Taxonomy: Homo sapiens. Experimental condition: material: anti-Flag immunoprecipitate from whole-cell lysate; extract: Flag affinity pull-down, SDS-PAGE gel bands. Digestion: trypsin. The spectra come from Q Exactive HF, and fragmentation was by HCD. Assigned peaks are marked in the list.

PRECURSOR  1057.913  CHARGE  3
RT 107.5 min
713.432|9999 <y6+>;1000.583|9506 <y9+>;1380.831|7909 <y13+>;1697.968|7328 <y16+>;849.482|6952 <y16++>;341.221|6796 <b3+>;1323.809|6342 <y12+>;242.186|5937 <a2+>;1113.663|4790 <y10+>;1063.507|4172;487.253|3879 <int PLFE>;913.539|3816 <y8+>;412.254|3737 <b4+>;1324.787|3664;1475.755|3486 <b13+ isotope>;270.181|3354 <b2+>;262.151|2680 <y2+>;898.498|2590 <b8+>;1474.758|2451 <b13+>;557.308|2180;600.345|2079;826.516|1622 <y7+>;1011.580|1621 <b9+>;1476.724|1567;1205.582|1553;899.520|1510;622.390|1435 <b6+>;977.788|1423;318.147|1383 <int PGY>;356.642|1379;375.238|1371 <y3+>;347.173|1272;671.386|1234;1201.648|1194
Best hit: (+57.02)-LVAAPLFELYDNAPGYGPIISSLPQLLSR
Confidence: moderate